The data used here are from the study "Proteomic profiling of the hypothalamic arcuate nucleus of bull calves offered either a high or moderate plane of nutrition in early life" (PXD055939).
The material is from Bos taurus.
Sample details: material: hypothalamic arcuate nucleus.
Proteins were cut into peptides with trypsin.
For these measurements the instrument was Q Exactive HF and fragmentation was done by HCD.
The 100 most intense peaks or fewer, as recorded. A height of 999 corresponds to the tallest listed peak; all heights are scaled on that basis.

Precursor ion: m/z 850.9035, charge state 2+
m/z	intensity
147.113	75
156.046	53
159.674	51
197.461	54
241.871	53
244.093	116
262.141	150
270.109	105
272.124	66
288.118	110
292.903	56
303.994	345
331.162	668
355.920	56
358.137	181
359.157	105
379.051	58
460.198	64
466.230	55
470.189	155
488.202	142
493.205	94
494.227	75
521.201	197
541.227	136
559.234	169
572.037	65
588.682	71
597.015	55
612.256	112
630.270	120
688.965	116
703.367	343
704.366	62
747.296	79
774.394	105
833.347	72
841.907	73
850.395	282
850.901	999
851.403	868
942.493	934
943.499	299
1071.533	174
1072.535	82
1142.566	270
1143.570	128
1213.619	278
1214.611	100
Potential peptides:
1. ASEAEAAEPAAPTKDDK, 99%
Elemental formula: C70H113N19O30
Mass error: +1.4 ppm
Backbone bonds with an ion: 10 of 16
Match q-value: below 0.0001
Protein: Brain acid soluble protein 1 (BASP1, P80724)
Order taken from the database: A1-E3, P9-A10, P12-D15
Fragment matches:
147.113 y1
262.141 y2
270.109 b3-18
272.124 internal AEA
288.118 b3
331.162 a4
359.157 b4
470.189 b5-18
488.202 b5
541.227 b6-18
559.234 b6
612.256 b7-18
630.270 b7
703.367 y6
704.366 y6 M+1
774.394 y7
841.907 parent-18^2+
850.901 parent^2+
851.403 parent^2+ M+1
942.493 y9
943.499 y9 M+1
1071.533 y10
1072.535 y10 M+1
1142.566 y11
1143.570 y11 M+1
1213.619 y12